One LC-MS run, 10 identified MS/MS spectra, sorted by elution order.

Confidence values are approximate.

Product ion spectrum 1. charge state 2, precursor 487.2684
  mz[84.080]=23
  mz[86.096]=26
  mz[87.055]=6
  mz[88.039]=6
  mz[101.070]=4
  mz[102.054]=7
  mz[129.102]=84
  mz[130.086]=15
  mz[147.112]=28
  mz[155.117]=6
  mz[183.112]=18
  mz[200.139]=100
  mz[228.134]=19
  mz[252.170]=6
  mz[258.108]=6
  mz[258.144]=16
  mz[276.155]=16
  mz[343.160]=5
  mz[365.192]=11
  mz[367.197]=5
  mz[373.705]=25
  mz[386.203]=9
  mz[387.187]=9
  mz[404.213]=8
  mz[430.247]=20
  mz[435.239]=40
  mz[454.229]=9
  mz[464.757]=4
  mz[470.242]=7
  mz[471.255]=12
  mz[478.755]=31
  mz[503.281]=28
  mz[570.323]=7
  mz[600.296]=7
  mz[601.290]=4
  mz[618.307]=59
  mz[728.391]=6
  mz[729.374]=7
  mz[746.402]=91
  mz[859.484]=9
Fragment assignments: 147.112: y1+ +K | 276.155: y2+ +E | 404.213: y3+ +Q | 503.281: y4+ +V | 618.307: y5+ +D | 746.402: y6+ +K | 373.705: y6++ | 859.484: y7+ +L | 430.247: y7++ | 228.134: b2+ +NL | 471.255: b4+ +KD | 570.323: b5+ +V | 129.102: y1-H2O+ | 130.086: y1-NH3+ | 258.144: y2-H2O+ | 386.203: y3-H2O+ | 387.187: y3-NH3+ | 600.296: y5-H2O+ | 728.391: y6-H2O+ | 729.374: y6-NH3+ | 365.192: y6-NH3++ | 454.229: b4-NH3+ | 87.055: a1+ | 200.139: a2+ | 478.755: p-NH3++ | 258.108: internal QE | 343.160: internal DVQ | 84.080: Imm-K-NH3 | 86.096: Imm-L/I | 88.039: Imm-D | 101.070: Imm-Q | 102.054: Imm-E
Shortlist:
- NLKDVQEK - 99%
PTMs: none
Monoisotopic mass: 972.5240 Da
Precursor error: -1.8 ppm
Cleavages seen: 7 of 7
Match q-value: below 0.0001
Organism: Prevotella intermedia
Measured neutral mass: 972.522 Da

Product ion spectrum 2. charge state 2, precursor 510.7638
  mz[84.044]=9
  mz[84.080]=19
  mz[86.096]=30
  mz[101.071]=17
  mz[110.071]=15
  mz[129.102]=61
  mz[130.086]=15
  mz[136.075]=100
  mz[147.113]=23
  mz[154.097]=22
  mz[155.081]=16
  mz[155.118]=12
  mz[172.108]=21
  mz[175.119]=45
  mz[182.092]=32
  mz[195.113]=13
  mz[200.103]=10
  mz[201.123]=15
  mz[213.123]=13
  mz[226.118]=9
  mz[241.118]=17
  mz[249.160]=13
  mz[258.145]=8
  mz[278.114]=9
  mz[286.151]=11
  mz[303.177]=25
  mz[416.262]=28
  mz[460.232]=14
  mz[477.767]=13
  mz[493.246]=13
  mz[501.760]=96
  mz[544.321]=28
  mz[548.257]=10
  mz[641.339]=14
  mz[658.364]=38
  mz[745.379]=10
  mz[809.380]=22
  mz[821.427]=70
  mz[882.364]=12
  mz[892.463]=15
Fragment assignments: 175.119: y1+ +R | 303.177: y2+ +Q | 416.262: y3+ +I | 544.321: y4+ +Q | 658.364: y5+ +N | 821.427: y6+ +Y | 892.463: y7+ +A | 200.103: b2+ +QA | 286.151: y2-NH3+ | 641.339: y5-NH3+ | 182.092: b2-H2O+ | 101.071: a1+ | 172.108: a2+ | 501.760: p-H2O++ | 278.114: internal YN | 84.044: Imm-Q-NH3 | 86.096: Imm-L/I | 136.075: Imm-Y
Shortlist:
- QAYNQIQR - 99%
PTMs: none
Monoisotopic mass: 1019.5148 Da
Precursor error: -1.8 ppm
Cleavages seen: 7 of 7
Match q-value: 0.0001
Measured neutral mass: 1019.513 Da

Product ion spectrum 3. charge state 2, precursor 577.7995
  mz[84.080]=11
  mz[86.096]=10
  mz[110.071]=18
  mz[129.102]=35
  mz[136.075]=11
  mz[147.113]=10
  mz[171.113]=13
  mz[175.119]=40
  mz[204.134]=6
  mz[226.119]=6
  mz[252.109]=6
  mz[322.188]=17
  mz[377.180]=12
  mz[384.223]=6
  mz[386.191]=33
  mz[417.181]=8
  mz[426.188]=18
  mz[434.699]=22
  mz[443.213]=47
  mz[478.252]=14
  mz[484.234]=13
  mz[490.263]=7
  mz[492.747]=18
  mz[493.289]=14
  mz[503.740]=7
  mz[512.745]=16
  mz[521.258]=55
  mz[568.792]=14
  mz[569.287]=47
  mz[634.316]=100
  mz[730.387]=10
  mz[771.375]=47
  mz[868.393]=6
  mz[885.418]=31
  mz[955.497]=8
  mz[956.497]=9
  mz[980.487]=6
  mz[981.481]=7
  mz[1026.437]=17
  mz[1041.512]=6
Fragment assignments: 175.119: y1+ +R | 377.180: y3+ +SD | 490.263: y4+ +L | 634.316: y6+ +GS | 771.375: y7+ +H | 386.191: y7++ | 885.418: y8+ +N | 443.213: y8++ | 492.747: y9++ +V | 1041.512: y10+ +G | 521.258: y10++ | 171.113: b2+ +IG | 384.223: b4+ +VN | 980.487: b10+ | 868.393: y8-NH3+ | 434.699: y8-NH3++ | 484.234: y9-NH3++ | 512.745: y10-NH3++ | 568.792: p-H2O++ | 569.287: p-NH3++ | 252.109: internal NH | 86.096: Imm-L/I | 110.071: Imm-H
Shortlist:
- IGVNHGSLSDR - 99%
PTMs: none
Monoisotopic mass: 1153.5840 Da
Precursor error: +0.4 ppm
Cleavages seen: 8 of 10
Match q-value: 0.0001
Organism: Prevotella intermedia
Measured neutral mass: 1153.584 Da

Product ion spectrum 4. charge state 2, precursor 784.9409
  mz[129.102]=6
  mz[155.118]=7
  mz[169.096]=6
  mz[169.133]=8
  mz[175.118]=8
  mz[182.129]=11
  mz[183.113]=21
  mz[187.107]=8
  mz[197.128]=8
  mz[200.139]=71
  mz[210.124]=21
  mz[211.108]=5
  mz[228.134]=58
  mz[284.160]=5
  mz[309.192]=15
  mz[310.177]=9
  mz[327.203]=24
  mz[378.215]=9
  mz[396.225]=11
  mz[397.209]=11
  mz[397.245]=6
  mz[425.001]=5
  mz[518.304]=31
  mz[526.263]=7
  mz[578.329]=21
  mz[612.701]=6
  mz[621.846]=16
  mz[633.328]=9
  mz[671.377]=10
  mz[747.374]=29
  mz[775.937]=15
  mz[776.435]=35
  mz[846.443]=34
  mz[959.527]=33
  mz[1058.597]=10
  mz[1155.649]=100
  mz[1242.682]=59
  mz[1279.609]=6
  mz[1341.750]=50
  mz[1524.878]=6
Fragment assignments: 175.118: y1+ +R | 518.304: y4+ +KNT | 633.328: y5+ +D | 747.374: y6+ +N | 846.443: y7+ +V | 959.527: y8+ +L | 1058.597: y9+ +V | 1155.649: y10+ +P | 578.329: y10++ | 1242.682: y11+ +S | 621.846: y11++ | 1341.750: y12+ +V | 671.377: y12++ | 228.134: b2+ +QV | 327.203: b3+ +V | 210.124: b2-H2O+ | 211.108: b2-NH3+ | 309.192: b3-H2O+ | 310.177: b3-NH3+ | 396.225: b4-H2O+ | 397.209: b4-NH3+ | 200.139: a2+ | 775.937: p-H2O++ | 776.435: p-NH3++ | 169.096: internal VS-H2O | 169.133: internal PV-CO | 187.107: internal VS | 197.128: internal PV | 284.160: internal VSP | 397.245: internal SPVL
Shortlist:
- QVVSPVLVNDKNTR - 99%
PTMs: none
Monoisotopic mass: 1567.8682 Da
Precursor error: -0.6 ppm
Cleavages seen: 10 of 13
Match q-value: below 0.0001
Organism: Prevotella intermedia
Measured neutral mass: 1567.867 Da

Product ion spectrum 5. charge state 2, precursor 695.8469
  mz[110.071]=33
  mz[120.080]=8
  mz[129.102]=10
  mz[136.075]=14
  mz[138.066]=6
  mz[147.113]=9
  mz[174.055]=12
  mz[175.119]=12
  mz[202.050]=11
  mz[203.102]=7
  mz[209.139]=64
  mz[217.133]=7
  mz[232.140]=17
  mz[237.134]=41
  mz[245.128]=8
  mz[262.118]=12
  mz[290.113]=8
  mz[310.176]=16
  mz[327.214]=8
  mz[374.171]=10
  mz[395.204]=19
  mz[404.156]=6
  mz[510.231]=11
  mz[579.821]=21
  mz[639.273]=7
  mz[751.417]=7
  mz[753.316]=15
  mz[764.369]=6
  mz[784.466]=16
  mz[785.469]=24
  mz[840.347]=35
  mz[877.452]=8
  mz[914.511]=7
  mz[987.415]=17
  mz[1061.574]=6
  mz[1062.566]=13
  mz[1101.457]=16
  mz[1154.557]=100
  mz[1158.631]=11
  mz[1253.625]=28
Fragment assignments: 175.119: y1+ +R | 764.369: y6+ | 877.452: y7+ +L | 1154.557: y10+ +GGY | 1253.625: y11+ +V | 237.134: b2+ +HV | 374.171: y6-NH3++ | 209.139: a2+ | 262.118: internal FN | 110.071: Imm-H | 120.080: Imm-F | 136.075: Imm-Y
Shortlist:
- HVGGYLQAEFNR - 90%
PTMs: none
Monoisotopic mass: 1389.6789 Da
Precursor error: +0.2 ppm
Cleavages seen: 5 of 11
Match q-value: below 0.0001
Measured neutral mass: 1389.679 Da

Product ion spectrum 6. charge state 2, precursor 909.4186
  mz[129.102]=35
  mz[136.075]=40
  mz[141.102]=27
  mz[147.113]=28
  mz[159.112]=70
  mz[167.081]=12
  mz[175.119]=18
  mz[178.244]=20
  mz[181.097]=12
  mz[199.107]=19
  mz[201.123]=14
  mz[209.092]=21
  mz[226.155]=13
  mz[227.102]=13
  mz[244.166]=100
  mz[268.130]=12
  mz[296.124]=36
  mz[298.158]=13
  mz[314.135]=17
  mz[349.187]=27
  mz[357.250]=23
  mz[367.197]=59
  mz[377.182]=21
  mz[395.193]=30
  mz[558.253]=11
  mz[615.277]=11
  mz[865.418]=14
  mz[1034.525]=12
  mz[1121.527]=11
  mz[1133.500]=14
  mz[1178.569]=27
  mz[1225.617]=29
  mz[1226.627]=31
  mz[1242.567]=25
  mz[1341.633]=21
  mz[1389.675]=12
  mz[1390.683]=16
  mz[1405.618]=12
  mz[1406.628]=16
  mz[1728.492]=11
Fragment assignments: 147.113: y1+ +K | 244.166: y2+ +P | 357.250: y3+ +L | 1242.567: y11+ | 1405.618: y12+ +Y | 227.102: b2+ +EP | 314.135: b3+ +S | 129.102: y1-H2O+ | 226.155: y2-H2O+ | 865.418: y7-H2O+ | 1178.569: y11-CH4SO+ | 1341.633: y12-CH4SO+ | 209.092: b2-H2O+ | 296.124: b3-H2O+ | 395.193: b4-H2O+ | 558.253: b5-H2O+ | 615.277: b6-H2O+ | 199.107: a2+ | 136.075: Imm-Y | 1406.628: y12+ 13C
Shortlist:
- EPSVYGSQSM[Oxidation]ESYLPK - 90%
PTMs: oxidation on M10
Monoisotopic mass: 1816.8189 Da
Precursor error: +2.0 ppm
Cleavages seen: 7 of 15
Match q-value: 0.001
Organism: Prevotella intermedia
Measured neutral mass: 1816.823 Da

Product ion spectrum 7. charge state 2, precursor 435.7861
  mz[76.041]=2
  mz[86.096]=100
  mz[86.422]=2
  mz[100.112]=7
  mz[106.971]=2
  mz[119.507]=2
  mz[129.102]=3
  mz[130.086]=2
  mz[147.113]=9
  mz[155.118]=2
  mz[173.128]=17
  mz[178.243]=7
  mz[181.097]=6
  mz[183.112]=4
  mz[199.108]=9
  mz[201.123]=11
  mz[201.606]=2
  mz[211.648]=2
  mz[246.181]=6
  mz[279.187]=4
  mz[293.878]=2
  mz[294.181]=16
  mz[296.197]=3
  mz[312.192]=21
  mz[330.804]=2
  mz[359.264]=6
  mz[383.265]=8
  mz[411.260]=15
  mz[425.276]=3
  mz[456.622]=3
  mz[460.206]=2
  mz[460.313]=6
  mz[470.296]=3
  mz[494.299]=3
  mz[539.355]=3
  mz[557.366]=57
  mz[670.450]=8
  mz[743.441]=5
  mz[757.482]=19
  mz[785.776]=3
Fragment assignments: 147.113: y1+ +K | 246.181: y2+ +V | 359.264: y3+ +L | 460.313: y4+ +T | 557.366: y5+ +P | 279.187: y5++ | 670.450: y6+ +I | 757.482: y7+ +S | 201.123: b2+ +LS | 411.260: b4+ +IP | 129.102: y1-H2O+ | 130.086: y1-NH3+ | 539.355: y5-H2O+ | 183.112: b2-H2O+ | 296.197: b3-H2O+ | 494.299: b5-H2O+ | 173.128: a2+ | 383.265: a4+ | 181.097: internal PT-H2O | 199.108: internal PT | 294.181: internal IPT-H2O | 312.192: internal IPT | 425.276: internal IPTL | 86.096: Imm-L/I
Shortlist:
- LSIPTLVK - 99%
PTMs: none
Monoisotopic mass: 869.5586 Da
Precursor error: -1.1 ppm
Cleavages seen: 7 of 7
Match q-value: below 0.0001
Measured neutral mass: 869.558 Da

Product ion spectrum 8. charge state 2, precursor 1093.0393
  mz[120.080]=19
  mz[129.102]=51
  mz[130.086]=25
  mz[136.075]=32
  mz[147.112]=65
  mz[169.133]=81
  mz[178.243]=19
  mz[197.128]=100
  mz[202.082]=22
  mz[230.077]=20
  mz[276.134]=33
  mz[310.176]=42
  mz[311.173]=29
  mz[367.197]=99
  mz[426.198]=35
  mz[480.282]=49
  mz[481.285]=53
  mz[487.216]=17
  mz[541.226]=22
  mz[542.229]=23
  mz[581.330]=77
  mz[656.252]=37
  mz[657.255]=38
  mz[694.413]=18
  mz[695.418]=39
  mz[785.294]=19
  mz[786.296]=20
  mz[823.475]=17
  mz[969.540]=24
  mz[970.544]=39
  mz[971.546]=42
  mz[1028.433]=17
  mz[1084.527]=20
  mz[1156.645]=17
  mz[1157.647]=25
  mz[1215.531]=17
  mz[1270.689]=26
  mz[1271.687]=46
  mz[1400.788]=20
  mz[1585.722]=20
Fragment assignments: 147.112: y1+ +K | 310.176: y2+ +Y | 367.197: y3+ +G | 480.282: y4+ +L | 581.330: y5+ +T | 694.413: y6+ +I | 969.540: y8+ +FQ | 129.102: y1-H2O+ | 130.086: y1-NH3+ | 1084.527: p-NH3++ | 487.216: internal DEKN | 120.080: Imm-F | 136.075: Imm-Y
Shortlist:
- VVDDDDEKNSVFQITLGYK - 90%
PTMs: none
Monoisotopic mass: 2184.0586 Da
Precursor error: +2.5 ppm
Cleavages seen: 7 of 18
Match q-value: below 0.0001
Measured neutral mass: 2184.064 Da

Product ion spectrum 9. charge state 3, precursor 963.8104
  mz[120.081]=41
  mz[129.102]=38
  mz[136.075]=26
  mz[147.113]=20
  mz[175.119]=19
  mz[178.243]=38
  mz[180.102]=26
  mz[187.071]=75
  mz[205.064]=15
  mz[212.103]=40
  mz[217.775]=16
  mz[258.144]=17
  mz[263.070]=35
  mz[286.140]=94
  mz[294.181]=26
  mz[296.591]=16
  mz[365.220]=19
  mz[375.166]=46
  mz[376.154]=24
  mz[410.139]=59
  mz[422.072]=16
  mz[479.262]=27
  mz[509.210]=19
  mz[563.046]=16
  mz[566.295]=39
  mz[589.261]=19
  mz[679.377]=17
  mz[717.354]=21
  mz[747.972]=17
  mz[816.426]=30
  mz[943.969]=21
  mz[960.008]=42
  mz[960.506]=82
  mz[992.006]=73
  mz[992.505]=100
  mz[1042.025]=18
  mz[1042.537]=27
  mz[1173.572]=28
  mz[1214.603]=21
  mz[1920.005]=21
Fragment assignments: 147.113: y1+ +K | 294.181: y2+ +F | 365.220: y3+ +A | 479.262: y4+ +N | 566.295: y5+ +S | 679.377: y6+ +L | 992.006: y17++ | 187.071: b2+ +GE | 286.140: b3+ +V | 129.102: y1-H2O+ | 960.008: y17-CH4SO++ | 258.144: a3+ | 375.166: internal PNY | 376.154: internal IM[Oxidation]D | 410.139: internal M[Oxidation]DF | 509.210: internal M[Oxidation]DFV | 589.261: internal PNYVD | 717.354: internal PNYVDK | 120.081: Imm-F | 136.075: Imm-Y | 960.506: y17-CH4SO++ 13C | 992.505: y17++ 13C
Shortlist:
- GEVIM[Oxidation]DFVPNYVDKVM[Oxidation]NNLLSNAFK - 90%
PTMs: oxidation on M5 and oxidation on M16
Monoisotopic mass: 2888.4089 Da
Precursor error: +0.2 ppm
Cleavages seen: 9 of 24
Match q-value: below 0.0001
Measured neutral mass: 2888.409 Da

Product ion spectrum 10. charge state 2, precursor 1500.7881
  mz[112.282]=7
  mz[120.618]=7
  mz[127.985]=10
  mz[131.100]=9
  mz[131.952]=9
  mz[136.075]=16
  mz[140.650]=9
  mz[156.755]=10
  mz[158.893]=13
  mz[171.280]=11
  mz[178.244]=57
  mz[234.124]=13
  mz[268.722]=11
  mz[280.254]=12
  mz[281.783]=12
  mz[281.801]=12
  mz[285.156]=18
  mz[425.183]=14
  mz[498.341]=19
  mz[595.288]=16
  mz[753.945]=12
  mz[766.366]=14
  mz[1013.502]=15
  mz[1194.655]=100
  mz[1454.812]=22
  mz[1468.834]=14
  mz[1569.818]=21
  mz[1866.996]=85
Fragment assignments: 498.341: y4+ | 1194.655: y10+ | 1454.812: y12+ +FI | 1569.818: y13+ +D | 1866.996: y16+ +PSI | 285.156: b3+ +VAN | 595.288: b5+ +FY | 425.183: internal NFY | 136.075: Imm-Y
Shortlist:
- VANFYITDPIPSIDFIPYAYTTPIIR - 90%
PTMs: none
Monoisotopic mass: 2999.5684 Da
Precursor error: -2.3 ppm
Cleavages seen: 7 of 25
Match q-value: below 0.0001
Organism: Prevotella intermedia
Measured neutral mass: 2999.562 Da

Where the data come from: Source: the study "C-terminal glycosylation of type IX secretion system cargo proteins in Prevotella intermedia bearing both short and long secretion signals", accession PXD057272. The biological material was derived from Prevotella intermedia ATCC 25611 = DSM 20706. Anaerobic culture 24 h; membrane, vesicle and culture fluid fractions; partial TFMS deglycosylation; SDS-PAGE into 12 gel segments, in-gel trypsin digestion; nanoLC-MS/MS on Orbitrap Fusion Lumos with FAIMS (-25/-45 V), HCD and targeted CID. Conditions of this sample: strain: ATCC 25611; medium: brain-heart infusion and tryptic soy broth with hemin, vitamin K and cysteine; time: 24 h growth. The peptides come from proteins digested with trypsin. Mass spectrometer: Orbitrap Fusion Lumos.